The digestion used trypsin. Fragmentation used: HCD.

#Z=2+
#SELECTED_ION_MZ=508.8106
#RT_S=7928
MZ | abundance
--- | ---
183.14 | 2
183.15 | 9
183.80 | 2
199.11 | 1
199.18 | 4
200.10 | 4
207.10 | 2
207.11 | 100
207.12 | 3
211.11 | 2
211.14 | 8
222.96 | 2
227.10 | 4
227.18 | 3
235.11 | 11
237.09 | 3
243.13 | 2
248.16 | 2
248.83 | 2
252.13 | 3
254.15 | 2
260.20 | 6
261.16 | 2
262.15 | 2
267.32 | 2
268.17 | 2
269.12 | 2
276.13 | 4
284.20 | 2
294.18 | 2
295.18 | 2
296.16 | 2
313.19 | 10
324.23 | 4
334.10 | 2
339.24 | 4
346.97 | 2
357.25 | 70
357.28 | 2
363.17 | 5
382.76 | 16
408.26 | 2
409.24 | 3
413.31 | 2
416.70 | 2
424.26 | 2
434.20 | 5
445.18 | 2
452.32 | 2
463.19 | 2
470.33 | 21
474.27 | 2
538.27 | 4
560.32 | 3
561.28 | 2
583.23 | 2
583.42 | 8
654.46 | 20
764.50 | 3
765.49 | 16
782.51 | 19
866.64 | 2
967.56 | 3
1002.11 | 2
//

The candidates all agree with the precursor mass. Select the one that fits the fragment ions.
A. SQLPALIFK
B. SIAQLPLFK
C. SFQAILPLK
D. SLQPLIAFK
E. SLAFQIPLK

C, i.e. SFQAILPLK. Matches among the b and y ions: 1 for A, 1 for B, 9 for C, 1 for D and 3 for E.

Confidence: 99%
Fragment ions: internal LP-CO at 183.15; internal IL-CO at 199.18; internal QA at 200.10; a2 at 207.11; internal LP at 211.14; internal IL at 227.18; b2 at 235.11; y2 at 260.20; internal FQ at 276.13; internal QAI at 313.19; internal ILP at 324.23; y3-H2O at 339.24; y3 at 357.25; b3 at 363.17; b4 at 434.20; y4-H2O at 452.32; y4 at 470.33; y5 at 583.42; y6 at 654.46; y7-NH3 at 765.49; y7 at 782.51